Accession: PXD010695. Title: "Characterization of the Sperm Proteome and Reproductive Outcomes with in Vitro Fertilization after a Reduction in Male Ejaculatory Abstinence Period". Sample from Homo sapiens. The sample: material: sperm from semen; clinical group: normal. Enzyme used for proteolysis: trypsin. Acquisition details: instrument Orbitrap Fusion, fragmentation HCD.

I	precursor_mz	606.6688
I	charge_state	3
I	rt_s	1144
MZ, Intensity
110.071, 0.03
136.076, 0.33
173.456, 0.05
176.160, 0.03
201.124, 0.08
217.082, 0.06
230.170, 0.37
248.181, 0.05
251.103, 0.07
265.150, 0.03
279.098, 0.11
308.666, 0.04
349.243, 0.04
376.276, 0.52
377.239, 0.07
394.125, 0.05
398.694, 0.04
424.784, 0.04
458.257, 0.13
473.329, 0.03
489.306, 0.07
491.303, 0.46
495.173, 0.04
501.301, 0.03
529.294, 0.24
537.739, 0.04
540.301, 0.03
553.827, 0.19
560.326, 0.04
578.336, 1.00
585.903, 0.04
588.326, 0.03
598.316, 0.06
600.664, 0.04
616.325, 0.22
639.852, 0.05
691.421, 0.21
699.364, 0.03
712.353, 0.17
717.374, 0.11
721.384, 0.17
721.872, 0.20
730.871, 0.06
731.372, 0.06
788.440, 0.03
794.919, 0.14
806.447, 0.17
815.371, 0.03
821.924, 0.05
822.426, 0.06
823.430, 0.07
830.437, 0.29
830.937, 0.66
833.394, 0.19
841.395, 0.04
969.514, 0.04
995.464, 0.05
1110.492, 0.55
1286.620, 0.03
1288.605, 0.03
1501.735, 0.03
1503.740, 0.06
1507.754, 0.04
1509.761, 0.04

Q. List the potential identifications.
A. [TMT6plex]-FYGDEEK[TMT6plex]DK[TMT6plex] - firm, 99%

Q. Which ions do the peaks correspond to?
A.
376.276  y1
491.303  y2
230.170  cleaved tag
136.076  imm(Y)
553.827  y5^2
712.353  b4
721.384  y8^2
377.239  b1
489.306  y4^2
639.852  y7^2
424.784  y3^2
349.243  a1
600.664  prec-H2O^3
841.395  b5
540.301  b2

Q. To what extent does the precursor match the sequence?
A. theoretical_mz=606.6678; error=+1.7 ppm.

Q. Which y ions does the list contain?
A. y1, y2, y3, y4, y5, y7 and y8.

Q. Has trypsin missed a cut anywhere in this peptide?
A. 1, on the C-terminal side of K7.